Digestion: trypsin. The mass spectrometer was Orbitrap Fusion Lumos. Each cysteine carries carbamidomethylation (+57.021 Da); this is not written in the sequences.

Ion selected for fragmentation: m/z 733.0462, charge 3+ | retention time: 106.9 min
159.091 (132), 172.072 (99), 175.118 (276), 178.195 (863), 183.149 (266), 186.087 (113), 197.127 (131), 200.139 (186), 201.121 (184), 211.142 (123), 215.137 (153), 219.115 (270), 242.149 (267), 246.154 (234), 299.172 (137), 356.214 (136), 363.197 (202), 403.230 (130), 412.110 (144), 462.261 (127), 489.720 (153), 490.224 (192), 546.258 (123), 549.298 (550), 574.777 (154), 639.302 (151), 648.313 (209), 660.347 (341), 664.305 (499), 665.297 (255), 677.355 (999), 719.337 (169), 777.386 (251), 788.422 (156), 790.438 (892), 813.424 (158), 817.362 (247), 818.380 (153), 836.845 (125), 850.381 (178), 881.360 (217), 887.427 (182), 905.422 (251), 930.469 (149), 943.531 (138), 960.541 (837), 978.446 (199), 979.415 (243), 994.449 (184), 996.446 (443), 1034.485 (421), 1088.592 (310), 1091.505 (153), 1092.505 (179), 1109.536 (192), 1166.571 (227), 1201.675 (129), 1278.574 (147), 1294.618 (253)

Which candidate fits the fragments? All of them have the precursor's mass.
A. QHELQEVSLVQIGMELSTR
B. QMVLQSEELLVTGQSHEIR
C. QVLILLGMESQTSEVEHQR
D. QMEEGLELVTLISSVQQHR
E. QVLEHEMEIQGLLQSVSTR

E = QVLEHEMEIQGLLQSVSTR. The matched b and y ions number 2 for A, 1 for B, 2 for C, 1 for D and 12 for E.

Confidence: secure, 99%
Fragment assignments: 175.118 y1+ | 363.197 y3+ | 462.261 y4+ | 549.298 y5+ | 677.355 y6+ | 790.438 y7+ | 960.541 y9+ | 1088.592 y10+ | 1201.675 y11+ | 996.446 b8+ | 1109.536 b9+ | 1294.618 b11+ | 943.531 y9-NH3+ | 719.337 b6-NH3+ | 850.381 b7-NH3+ | 978.446 b8-H2O+ | 979.415 b8-NH3+ | 489.720 b8-H2O++ | 1091.505 b9-H2O+ | 1092.505 b9-NH3+ | 546.258 b9-H2O++ | 639.302 b11-NH3++ | 200.139 a2+ | 186.087 QG internal | 242.149 IQ internal | 299.172 IQG internal